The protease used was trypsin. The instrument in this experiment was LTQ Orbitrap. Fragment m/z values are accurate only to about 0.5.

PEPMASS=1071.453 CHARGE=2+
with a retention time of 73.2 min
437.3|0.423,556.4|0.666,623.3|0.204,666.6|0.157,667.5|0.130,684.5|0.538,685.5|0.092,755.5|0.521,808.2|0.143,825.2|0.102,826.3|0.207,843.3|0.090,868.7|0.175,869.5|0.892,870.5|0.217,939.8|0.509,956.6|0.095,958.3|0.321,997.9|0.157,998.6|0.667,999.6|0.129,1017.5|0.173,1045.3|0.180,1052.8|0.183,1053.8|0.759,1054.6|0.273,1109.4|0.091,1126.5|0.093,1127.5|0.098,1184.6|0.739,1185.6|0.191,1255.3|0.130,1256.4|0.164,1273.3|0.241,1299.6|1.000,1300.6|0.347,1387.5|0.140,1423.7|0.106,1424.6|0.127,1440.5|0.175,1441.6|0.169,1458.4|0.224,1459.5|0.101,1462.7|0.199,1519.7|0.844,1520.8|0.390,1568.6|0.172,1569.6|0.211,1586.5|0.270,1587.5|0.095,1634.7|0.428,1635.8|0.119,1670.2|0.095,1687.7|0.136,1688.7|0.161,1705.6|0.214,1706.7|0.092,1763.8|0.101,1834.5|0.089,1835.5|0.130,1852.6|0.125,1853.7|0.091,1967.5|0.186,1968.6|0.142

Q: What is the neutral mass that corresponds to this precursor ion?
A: That works out to 2140.891 Da: (m/z − 1.00728) × 2.

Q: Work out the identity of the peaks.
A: 556.4 (y4), 684.5 (y5), 755.5 (y6), 869.5 (y7), 998.6 (y8), 1184.6 (y10), 1299.6 (y11), 1462.7 (y12), 1519.7 (y13), 1634.7 (y14), 1763.8 (y15), 939.8 (y16^2+), 623.3 (b5), 843.3 (b7), 958.3 (b8), 1273.3 (b11), 1387.5 (b12), 1458.4 (b13), 1586.5 (b14), 825.2 (b7-18), 826.3 (b7-17), 1126.5 (b10-18), 1127.5 (b10-17), 1255.3 (b11-18), 1256.4 (b11-17), 1440.5 (b13-18), 1568.6 (b14-18), 1569.6 (b14-17), 685.5 (y5 M+1), 870.5 (y7 M+1), 999.6 (y8 M+1), 1185.6 (y10 M+1), 1300.6 (y11 M+1), 1441.6 (b13-18 M+1), 1459.5 (b13 M+1), 1520.8 (y13 M+1), 1587.5 (b14 M+1), 1635.8 (y14 M+1)

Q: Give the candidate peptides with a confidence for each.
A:
- YTNEDGYDDAENAQLFDR[Label:13C(6)] (prob. 99%)